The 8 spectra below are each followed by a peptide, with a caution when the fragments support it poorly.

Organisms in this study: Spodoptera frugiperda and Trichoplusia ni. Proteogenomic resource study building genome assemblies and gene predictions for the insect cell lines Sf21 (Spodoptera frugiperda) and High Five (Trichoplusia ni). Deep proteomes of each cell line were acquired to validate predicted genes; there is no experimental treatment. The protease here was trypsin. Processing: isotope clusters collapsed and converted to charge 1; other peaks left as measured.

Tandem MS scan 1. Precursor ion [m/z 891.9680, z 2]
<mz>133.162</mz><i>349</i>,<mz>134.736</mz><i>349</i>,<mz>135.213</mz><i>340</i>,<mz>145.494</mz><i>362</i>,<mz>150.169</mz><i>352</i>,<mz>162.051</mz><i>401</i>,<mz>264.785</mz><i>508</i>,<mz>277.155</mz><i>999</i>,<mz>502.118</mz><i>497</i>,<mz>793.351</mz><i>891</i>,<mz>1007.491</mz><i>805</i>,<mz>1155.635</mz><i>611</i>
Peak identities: 793.351 = y7, 1007.491 = y9 +TI, 277.155 = b2 +YL, 1155.635 = y11-CH4SO
Putative peptide: YLVSTLVTIGPSM(ox)ETR
Certainty: uncertain

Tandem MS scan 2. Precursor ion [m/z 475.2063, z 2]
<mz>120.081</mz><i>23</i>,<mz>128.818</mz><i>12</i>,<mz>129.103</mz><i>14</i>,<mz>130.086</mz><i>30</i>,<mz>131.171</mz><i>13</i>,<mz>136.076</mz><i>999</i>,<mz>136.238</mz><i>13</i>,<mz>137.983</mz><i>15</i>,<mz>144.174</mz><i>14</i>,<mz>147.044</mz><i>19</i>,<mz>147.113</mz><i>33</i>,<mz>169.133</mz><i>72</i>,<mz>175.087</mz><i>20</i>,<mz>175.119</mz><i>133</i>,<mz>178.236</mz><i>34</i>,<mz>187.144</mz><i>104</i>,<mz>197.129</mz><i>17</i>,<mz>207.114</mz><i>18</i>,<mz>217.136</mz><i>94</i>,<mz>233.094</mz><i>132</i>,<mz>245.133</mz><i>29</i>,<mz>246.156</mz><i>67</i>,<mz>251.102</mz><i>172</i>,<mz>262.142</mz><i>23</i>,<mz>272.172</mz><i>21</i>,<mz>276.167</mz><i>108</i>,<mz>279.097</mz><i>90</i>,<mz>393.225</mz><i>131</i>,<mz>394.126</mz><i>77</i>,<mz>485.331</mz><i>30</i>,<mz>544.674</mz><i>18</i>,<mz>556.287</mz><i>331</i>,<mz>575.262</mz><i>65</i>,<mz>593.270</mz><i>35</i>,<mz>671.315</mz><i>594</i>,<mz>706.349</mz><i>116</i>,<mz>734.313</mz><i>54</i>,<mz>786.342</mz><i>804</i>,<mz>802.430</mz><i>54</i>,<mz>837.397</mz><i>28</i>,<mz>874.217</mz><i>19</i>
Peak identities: 175.119 = y1 +R, 246.156 = y2 +A, 393.225 = y3 +F, 556.287 = y4 +Y, 671.315 = y5 +D, 786.342 = y6 +D, 279.097 = b2 +YD, 394.126 = b3 +D, 251.102 = a2, 120.081 = imm. F, 136.076 = imm. Y
Putative peptide: YDDYFAR
Certainty: secure
Elemental formula: C44H56N10O14 | Calculated mass: 948.3977 Da | Precursor mass error: +0.3 ppm | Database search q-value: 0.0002

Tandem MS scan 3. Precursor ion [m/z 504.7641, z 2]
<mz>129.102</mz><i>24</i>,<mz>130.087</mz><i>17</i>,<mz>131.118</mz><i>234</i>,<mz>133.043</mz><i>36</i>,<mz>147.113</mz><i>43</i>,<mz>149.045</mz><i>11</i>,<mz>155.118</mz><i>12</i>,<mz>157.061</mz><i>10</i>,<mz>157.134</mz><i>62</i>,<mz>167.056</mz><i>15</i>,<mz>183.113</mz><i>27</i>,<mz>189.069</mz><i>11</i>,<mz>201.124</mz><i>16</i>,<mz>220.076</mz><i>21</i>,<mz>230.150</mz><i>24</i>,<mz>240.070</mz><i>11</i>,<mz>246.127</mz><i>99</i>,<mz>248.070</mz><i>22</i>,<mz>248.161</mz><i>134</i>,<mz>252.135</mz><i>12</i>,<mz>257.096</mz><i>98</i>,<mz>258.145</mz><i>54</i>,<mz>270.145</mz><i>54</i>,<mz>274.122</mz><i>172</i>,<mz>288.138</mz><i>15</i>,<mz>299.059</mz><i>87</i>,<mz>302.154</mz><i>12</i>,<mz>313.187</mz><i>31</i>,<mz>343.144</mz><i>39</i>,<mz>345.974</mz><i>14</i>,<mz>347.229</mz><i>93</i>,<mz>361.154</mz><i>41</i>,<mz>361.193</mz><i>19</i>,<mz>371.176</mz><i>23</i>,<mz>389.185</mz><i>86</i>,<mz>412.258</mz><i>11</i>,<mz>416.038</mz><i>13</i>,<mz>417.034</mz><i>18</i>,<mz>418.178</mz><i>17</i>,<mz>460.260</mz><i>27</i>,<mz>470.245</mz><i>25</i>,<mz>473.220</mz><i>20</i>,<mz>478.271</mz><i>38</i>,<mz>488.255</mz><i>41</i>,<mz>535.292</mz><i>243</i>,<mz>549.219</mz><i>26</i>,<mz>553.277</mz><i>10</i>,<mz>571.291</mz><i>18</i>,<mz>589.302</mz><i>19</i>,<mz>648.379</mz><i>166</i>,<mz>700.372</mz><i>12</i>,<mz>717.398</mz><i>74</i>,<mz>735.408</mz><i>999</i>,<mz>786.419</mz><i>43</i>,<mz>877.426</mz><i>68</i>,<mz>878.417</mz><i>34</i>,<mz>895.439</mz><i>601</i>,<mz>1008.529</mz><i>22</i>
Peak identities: 147.113 = y1 +K, 248.161 = y2 +T, 347.229 = y3 +V, 478.271 = y4 +M, 535.292 = y5 +G, 648.379 = y6 +L, 735.408 = y7 +S, 895.439 = y8 +C(cam), 274.122 = b2 +LC(cam), 361.154 = b3 +S, 129.102 = y1-H2O, 130.087 = y1-NH3, 230.150 = y2-H2O, 460.260 = y4-H2O, 717.398 = y7-H2O, 877.426 = y8-H2O, 878.417 = y8-NH3, 343.144 = b3-H2O, 246.127 = a2, 1008.529 = p, 183.113 = SL-H2O internal, 189.069 = GM internal, 201.124 = SL internal, 220.076 = C(cam)S-CO internal, 248.070 = C(cam)S internal, 258.145 = SLG internal, 288.138 = GMV internal, 302.154 = LGM internal, 389.185 = SLGM internal, 418.178 = C(cam)SLG internal, 133.043 = imm. C(cam)
Putative peptide: LC(cam)SLGMVTK
Certainty: secure
Elemental formula: C42H77N11O13S2 | Calculated mass: 1007.5144 Da | Precursor mass error: -0.7 ppm | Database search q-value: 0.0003 | Species: Trichoplusia ni

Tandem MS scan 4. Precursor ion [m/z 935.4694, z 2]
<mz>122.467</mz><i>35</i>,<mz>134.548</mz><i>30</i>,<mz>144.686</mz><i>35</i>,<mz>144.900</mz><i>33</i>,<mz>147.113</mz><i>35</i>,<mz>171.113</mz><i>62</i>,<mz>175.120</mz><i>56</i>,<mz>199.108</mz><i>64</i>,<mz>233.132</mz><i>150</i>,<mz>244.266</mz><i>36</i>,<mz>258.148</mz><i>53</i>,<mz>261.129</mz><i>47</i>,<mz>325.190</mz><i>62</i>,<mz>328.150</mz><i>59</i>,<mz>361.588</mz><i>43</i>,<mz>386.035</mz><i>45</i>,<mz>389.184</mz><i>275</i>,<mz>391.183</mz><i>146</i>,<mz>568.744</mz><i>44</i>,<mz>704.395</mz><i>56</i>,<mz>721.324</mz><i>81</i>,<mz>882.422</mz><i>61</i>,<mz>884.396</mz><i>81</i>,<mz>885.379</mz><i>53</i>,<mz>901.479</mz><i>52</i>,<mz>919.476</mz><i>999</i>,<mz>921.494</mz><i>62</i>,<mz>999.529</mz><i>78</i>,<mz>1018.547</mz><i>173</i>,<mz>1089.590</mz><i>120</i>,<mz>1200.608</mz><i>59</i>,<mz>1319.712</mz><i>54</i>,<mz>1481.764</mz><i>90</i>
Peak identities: 147.113 = y1 +K, 919.476 = y9, 1018.547 = y10 +V, 1089.590 = y11 +A, 1481.764 = y14 +YTQ, 261.129 = b2 +M(ox)L, 389.184 = b3 +Q, 901.479 = y9-H2O, 1200.608 = y12-NH3, 325.190 = b3-CH4SO, 233.132 = a2, 171.113 = AV internal
Putative peptide: M(ox)LQYTQAVPSTSTEGIK
Certainty: probable
Elemental formula: C80H132N20O29S | Calculated mass: 1868.9190 Da | Precursor mass error: +2.8 ppm | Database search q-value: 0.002 | Species: Trichoplusia ni

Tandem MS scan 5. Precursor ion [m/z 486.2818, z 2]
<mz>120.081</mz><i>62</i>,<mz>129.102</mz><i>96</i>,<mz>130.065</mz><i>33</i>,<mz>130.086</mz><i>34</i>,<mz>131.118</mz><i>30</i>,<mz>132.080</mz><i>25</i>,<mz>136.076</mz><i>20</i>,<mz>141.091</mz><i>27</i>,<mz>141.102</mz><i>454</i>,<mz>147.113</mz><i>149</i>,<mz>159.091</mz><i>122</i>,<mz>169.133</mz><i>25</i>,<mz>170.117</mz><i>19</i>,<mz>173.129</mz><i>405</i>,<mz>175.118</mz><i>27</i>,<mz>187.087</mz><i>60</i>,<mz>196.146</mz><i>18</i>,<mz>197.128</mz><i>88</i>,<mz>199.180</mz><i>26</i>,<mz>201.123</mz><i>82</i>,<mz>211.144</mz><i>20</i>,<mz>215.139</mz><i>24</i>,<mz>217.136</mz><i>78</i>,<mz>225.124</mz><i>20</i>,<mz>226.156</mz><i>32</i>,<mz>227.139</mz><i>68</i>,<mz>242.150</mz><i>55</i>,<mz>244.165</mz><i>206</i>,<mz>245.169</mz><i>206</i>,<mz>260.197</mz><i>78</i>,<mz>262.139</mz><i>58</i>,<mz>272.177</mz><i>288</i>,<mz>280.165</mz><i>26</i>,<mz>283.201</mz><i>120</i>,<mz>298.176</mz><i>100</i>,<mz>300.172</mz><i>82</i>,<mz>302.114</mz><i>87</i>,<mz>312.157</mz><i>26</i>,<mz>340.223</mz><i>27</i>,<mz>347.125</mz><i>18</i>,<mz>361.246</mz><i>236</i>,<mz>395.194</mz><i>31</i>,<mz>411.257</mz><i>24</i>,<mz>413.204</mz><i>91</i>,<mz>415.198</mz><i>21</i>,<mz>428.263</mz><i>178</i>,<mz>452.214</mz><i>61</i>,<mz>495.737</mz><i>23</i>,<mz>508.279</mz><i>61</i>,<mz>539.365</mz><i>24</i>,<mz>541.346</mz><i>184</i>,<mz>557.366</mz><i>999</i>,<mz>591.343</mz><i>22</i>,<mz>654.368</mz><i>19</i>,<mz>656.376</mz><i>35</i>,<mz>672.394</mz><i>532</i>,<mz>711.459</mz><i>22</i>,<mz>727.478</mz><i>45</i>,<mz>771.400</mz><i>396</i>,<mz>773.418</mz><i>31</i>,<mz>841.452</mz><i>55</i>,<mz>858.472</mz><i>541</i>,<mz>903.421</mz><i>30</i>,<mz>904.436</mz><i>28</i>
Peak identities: 147.113 = y1 +K, 260.197 = y2 +L, 361.246 = y3 +T, 557.366 = y5 +PV, 672.394 = y6 +D, 858.472 = y7 +W, 300.172 = b2 +IW, 415.198 = b3 +D, 129.102 = y1-H2O, 130.086 = y1-NH3, 841.452 = y7-NH3, 272.177 = a2, 169.133 = PV-CO internal, 173.129 = VT-CO internal, 197.128 = PV internal, 201.123 = VT internal, 215.139 = TL internal, 280.165 = PVT-H2O internal, 298.176 = PVT internal, 302.114 = WD internal, 312.157 = DPV internal, 411.257 = PVTL internal, 413.204 = DPVT internal, 159.091 = imm. W
Putative peptide: IWDPVTLK
Certainty: secure
Elemental formula: C47H74N10O12 | Calculated mass: 970.5488 Da | Precursor mass error: +0.3 ppm | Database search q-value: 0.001 | Species: Trichoplusia ni

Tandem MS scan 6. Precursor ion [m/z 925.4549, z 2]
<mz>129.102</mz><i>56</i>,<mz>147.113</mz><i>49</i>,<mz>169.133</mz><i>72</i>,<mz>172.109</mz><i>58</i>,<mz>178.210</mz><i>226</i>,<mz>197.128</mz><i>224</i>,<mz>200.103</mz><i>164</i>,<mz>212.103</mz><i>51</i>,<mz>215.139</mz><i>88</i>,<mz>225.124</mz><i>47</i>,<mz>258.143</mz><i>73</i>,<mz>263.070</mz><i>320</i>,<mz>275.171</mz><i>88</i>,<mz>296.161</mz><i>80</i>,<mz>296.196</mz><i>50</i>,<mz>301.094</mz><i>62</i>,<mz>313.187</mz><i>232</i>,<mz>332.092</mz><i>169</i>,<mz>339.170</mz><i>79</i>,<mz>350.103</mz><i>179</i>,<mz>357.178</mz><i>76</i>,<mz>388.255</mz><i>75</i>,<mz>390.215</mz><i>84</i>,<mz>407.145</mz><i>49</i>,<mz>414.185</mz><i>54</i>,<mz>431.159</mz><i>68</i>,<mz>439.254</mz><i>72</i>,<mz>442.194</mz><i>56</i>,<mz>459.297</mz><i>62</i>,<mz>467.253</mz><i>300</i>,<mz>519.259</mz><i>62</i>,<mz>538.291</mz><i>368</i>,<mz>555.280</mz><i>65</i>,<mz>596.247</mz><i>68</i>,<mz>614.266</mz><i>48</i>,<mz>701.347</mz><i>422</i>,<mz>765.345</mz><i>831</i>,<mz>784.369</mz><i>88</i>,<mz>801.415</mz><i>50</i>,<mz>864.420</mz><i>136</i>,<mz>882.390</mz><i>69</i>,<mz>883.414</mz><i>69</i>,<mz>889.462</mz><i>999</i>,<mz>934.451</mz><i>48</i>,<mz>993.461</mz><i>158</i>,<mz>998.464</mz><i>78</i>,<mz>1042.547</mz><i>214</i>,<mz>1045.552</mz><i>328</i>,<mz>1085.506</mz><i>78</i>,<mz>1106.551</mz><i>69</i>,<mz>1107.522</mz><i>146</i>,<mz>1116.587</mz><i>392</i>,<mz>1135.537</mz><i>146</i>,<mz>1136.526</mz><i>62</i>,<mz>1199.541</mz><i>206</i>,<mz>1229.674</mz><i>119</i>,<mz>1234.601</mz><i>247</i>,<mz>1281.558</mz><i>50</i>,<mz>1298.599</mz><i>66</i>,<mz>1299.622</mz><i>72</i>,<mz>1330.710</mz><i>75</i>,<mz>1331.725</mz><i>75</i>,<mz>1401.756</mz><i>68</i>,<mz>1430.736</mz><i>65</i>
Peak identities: 147.113 = y1 +K, 765.345 = y7, 864.420 = y8 +V, 993.461 = y9 +E, 1106.551 = y10 +I, 200.103 = b2 +QA, 313.187 = b3 +L, 129.102 = y1-H2O, 258.143 = y2-H2O, 701.347 = y7-CH4SO, 1042.547 = y10-CH4SO, 296.161 = b3-NH3, 614.266 = b6-NH3, 172.109 = a2, 439.254 = IEVP internal
Putative peptide: QALC(cam)GTIIEVPTM(ox)SGEK
Certainty: probable
Elemental formula: C77H132N20O28S2 | Calculated mass: 1848.8961 Da | Precursor mass error: -0.5 ppm | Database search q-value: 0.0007

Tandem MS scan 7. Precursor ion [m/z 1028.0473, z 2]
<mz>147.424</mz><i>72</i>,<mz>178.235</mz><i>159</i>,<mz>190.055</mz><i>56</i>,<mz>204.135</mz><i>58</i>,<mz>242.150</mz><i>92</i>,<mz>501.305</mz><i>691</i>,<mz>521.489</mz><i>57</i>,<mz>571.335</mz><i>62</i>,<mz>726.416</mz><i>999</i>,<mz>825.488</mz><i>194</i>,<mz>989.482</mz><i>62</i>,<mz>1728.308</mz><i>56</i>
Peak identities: 204.135 = y2 +GK, 501.305 = y5 +PSI, 726.416 = y7 +PQ, 825.488 = y8 +V, 242.150 = b2 +IQ, 989.482 = b9
Putative peptide: IQFGEASQQQIVPQPSIGK
Certainty: probable
Elemental formula: C91H147N25O29 | Calculated mass: 2054.0797 Da | Precursor mass error: +0.2 ppm | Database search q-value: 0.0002 | Species: Trichoplusia ni

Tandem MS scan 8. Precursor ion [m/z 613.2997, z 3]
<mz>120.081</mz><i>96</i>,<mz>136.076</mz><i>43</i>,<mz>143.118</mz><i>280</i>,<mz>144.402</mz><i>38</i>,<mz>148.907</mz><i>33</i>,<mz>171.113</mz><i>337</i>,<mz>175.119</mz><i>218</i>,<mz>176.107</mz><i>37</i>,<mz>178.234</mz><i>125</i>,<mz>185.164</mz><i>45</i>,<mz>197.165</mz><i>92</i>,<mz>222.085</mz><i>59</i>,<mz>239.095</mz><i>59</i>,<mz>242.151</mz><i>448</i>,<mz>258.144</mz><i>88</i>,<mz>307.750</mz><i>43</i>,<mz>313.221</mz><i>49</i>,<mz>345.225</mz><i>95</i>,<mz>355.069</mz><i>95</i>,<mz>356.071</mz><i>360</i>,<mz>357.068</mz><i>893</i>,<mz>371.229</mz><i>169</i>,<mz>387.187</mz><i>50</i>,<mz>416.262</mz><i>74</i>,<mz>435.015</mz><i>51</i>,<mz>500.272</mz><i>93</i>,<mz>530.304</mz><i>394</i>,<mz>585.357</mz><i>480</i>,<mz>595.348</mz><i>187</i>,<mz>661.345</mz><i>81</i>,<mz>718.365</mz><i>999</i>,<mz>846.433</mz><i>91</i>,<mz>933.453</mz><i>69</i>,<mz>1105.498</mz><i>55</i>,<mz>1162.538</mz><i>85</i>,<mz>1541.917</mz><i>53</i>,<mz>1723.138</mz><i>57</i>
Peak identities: 175.119 = y1 +R, 345.225 = y3 +AV, 416.262 = y4 +A, 530.304 = y5 +N, 661.345 = y6 +M, 718.365 = y7 +G, 846.433 = y8 +Q, 933.453 = y9 +S, 1105.498 = y11 +GD, 1162.538 = y12 +G, 171.113 = b2 +GL, 242.151 = b3 +A, 143.118 = a2, 120.081 = imm. F
Putative peptide: GLAVFTSGGDSQGMNAAVR
Certainty: secure
Elemental formula: C76H124N24O27S | Calculated mass: 1836.8788 Da | Precursor mass error: -0.9 ppm | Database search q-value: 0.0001